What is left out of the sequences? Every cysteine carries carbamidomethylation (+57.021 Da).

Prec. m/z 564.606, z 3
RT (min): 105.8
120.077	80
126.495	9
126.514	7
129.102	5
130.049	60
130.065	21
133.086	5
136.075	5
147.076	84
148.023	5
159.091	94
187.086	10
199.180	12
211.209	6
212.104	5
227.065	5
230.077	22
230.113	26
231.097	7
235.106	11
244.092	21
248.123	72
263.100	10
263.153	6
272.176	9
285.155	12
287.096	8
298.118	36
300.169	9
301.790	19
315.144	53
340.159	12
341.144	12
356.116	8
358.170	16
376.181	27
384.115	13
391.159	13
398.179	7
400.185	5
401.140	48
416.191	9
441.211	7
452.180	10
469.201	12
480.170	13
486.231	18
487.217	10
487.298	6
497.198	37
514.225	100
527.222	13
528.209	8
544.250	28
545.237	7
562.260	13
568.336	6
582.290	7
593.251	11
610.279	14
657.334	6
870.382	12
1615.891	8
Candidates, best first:
1. NDGNLLQDFIWQTQ 99%
Modifications: none | Elemental formula: C75H110N20O25 | Monoisotopic mass: 1690.7951 Da | Matched intensity: 69% | Bonds covered: 8 of 13 | Source protein: DNA ligase (SMACR_00082, A0A8S8ZKB7) | Residues: 93-106 | Precursor neutral mass: 1690.796 Da | Order not shown by the fragments: N1-D2, L6-I10
Fragment matches: b5 (514.23), immonium W (159.09), y1 (147.08), y2 (248.12), y1-NH3 (130.05), internal WQ (315.14), b4 (401.14), b5-NH3 (497.20), y4-H2O (544.25), y3 (376.18), y2-H2O (230.11), b2 (230.08), internal QD (244.09), a5 (486.23), y3-H2O (358.17), b6-NH3 (610.28), b4-NH3 (384.12), internal QDF (391.16), y4 (562.26), internal GNL (285.16), internal DF-CO (235.11), internal DF (263.10), internal IW-CO (272.18), internal WQT (416.19), internal IW (300.17), b3 (287.10), y4-NH3 (545.24), internal WQT-H2O (398.18), y2-NH3 (231.10), y5-H2O (657.33), internal DGNL (400.19)

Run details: Sample source (organism): Sordaria macrospora. Recorded for this sample: strain: R19027 (wild type); genotype: wild type; genome: PRJNA391581; material: mycelium; time: 7 days; medium: BMM liquid medium; method: trypsin digestion, pH 8. Proteolysis: trypsin.